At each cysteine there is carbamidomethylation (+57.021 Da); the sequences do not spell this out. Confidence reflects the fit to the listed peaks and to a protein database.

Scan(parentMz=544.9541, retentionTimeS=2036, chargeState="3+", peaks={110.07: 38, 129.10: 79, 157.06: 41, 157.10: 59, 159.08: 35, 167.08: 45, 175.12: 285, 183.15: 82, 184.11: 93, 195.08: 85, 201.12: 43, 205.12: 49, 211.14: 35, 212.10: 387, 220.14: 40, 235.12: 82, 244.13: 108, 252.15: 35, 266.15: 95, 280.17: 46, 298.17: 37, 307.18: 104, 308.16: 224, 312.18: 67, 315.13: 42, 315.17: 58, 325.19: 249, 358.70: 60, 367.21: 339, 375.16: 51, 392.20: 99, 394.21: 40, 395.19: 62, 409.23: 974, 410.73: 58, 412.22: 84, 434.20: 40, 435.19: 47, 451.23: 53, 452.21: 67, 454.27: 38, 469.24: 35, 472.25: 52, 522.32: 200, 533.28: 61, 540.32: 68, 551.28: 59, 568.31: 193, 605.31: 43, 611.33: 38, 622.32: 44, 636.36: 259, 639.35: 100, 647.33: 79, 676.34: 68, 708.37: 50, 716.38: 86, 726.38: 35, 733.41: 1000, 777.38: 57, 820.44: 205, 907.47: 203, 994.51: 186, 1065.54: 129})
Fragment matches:
733.41,y6
409.23,y3
212.10,b2
367.21,y6(2+)
175.12,y1
636.36,y5
325.19,b3
308.16,b3-NH3
820.44,y7
907.47,y8
522.32,y4
568.31,b6
994.51,y9
1065.54,y10
244.13,internal-SGV
307.18,b3-H2O
639.35,b7
392.20,y3-NH3
184.11,a2
716.38,y6-NH3
195.08,b2-NH3
412.22,b4
183.15,internal-PL-CO
235.12,internal-PH
129.10,internal-GV-CO
540.32,a6
312.18,y2
452.21,b5-NH3
395.19,b4-NH3
533.28,y10(2+)
358.70,y6-NH3(2+)
551.28,b6-NH3
157.10,internal-GV
315.17,internal-SGVA
410.73,y7(2+)
451.23,b5-H2O
708.37,b8-H2O
205.12,y3(2+)
280.17,internal-PLS-H2O
622.32,b7-NH3
201.12,internal-LS
394.21,b4-H2O
110.07,H immonium
611.33,y12(2+)
298.17,internal-PLS
211.14,internal-PL
159.08,internal-AS
469.24,b5
726.38,b8
Candidate: NPLSGVASSSPNLPHR [confident, 98%]
Modifications: none | Precursor error: +1.5 ppm | Share of listed intensity explained: 90% | Source protein: Phosphatidylinositol polyphosphate 5-phosphatase type IV (INPP5E, Q9NRR6) | Position in protein: 159-174 | Organism: Homo sapiens | Precursor neutral mass: 1631.840 Da | Stretches of unproven order: N1-P2

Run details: Taxonomy: Homo sapiens. The method of fragmentation was HCD.